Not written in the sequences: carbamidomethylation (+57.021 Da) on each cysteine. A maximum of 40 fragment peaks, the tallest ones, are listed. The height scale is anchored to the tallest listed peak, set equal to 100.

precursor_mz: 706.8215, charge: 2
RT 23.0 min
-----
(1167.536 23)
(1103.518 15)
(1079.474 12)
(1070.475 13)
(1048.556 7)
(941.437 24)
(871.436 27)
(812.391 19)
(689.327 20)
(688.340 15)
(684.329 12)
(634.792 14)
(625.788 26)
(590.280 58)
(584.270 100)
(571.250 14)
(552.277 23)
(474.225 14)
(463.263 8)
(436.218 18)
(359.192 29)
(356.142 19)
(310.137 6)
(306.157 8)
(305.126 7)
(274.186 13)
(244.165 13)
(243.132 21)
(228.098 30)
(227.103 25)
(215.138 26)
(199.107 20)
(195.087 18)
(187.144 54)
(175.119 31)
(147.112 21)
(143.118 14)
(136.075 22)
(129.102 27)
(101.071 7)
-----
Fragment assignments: 147.112: y1+ +K, 571.250: y4+ +NYM[Oxidation], 684.329: y5+ +L, 812.391: y7+ +GA, 941.437: y8+ +E, 1070.475: y9+ +E, 1167.536: y10+ +P, 584.270: y10++, 634.792: y11++ +T, 129.102: y1-H2O+, 625.788: y11-H2O++, 228.098: b3-H2O+, 356.142: internal PEE, 136.075: imm. Y
Shortlist:
#1 GSTPEEGALNYM[Oxidation]K (firm, 99%)
Mods: oxidation on M12
Molecular formula: C59H93N15O23S
Theoretical neutral mass: 1411.6289 Da
Mass error: -0.4 ppm
Share of listed intensity explained: 42%
Cleavages seen: 8 of 12
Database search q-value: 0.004
Species: Psylliodes chrysocephalus
Residues whose order the peaks leave open: G1-S2, G7-A8, N10-M12

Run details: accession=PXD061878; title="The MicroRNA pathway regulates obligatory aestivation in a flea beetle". The sample derives from Psylliodes chrysocephalus. The sample: material: whole body, adult females (pool of 4). Digestion protease: trypsin. For these measurements the instrument was Q Exactive and fragmentation was done by HCD.